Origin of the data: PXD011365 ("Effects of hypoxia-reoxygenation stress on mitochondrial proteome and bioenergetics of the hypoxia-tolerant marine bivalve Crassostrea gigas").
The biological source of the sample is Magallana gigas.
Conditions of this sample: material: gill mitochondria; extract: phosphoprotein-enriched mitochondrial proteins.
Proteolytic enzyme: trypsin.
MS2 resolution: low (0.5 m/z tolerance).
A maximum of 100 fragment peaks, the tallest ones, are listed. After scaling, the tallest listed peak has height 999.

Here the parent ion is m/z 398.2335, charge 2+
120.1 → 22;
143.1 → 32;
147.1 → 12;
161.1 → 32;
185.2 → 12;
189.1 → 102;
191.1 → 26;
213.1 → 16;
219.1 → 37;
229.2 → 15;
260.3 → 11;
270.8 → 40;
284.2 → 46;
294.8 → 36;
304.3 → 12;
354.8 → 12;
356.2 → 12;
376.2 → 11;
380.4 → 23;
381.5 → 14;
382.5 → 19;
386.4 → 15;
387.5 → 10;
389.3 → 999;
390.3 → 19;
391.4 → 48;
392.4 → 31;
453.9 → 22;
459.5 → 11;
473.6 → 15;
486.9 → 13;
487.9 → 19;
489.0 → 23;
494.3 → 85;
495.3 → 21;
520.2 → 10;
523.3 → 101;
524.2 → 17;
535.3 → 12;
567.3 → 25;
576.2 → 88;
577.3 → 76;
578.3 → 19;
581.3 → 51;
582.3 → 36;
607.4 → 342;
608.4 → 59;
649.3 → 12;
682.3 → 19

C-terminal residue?
It is lysine (K).

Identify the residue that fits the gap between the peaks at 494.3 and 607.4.
The difference is 113.1, which corresponds to leucine or isoleucine (L/I), residue mass 113.1.

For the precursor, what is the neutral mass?
Taking the proton mass 1.00728 off the m/z and then multiplying by 2 gives 794.452 Da.

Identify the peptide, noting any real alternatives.
#1 STISFIK (98%)

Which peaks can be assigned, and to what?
{"120.1": "immonium F", "161.1": "a(2)", "189.1": "b(2)", "284.2": "b(3)-H2O", "494.3": "y(4)", "495.3": "y(4) isotope", "607.4": "y(5)", "608.4": "y(5) isotope"}